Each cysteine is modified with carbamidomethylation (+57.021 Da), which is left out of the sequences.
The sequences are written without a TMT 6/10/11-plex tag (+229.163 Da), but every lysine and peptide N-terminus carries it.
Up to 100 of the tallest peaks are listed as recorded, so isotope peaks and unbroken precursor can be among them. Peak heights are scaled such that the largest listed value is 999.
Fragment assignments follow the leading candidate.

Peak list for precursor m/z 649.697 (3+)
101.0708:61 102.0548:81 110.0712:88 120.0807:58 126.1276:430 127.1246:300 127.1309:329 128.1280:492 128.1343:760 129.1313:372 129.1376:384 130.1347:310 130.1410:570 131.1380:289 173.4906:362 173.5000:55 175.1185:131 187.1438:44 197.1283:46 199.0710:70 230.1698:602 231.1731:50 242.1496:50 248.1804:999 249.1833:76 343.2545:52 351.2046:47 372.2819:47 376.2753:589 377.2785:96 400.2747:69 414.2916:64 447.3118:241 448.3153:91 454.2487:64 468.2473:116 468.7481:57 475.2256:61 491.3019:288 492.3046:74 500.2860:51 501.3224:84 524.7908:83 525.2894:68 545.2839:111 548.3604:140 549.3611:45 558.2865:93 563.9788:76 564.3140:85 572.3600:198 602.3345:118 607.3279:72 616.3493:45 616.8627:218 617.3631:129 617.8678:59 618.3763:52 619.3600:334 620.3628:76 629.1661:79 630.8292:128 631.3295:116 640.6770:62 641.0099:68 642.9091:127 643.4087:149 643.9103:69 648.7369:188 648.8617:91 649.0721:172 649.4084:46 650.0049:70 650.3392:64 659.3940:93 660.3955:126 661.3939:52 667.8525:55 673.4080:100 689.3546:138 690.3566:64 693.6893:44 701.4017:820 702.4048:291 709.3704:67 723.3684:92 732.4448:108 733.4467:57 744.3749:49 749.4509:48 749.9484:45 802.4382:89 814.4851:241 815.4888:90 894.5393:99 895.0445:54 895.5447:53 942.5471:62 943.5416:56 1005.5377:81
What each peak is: 376.2753 = y1; 491.3019 = y2; 619.3600 = y3; 732.4448 = y4; 1005.5377 = y7; 343.2545 = b1; 414.2916 = b2; 501.3224 = b3; 572.3600 = b4; 701.4017 = b5; 814.4851 = b6; 942.5471 = b7; 602.3345 = y3-NH3; 673.4080 = a5; 101.0708 = immonium Q; 102.0548 = immonium E; 230.1698 = cleaved tag; 126.1276 = tag reporter; 127.1246 = tag reporter; 127.1309 = tag reporter; 128.1280 = tag reporter; 128.1343 = tag reporter; 129.1313 = tag reporter; 129.1376 = tag reporter; 130.1347 = tag reporter; 130.1410 = tag reporter; 131.1380 = tag reporter; 231.1731 = cleaved tag isotope; 377.2785 = y1 isotope; 492.3046 = y2 isotope; 620.3628 = y3 isotope; 702.4048 = b5 isotope; 733.4467 = y4 isotope; 815.4888 = b6 isotope
Candidates:
- LASAELQGSELQDK	0.99
Modifications: only the fixed ones; Calculated mass: 1946.0726 Da; Explained intensity: 57%; Bonds covered: 11 of 13; Observed mass: 1946.069 Da

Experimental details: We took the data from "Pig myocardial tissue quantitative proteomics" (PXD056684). Source species: Sus scrofa domesticus. Conditions of this sample: strain: Large White; material: myocardial tissue. The sample was digested using trypsin. The measurements used Orbitrap Fusion as the mass spectrometer and HCD for fragmentation.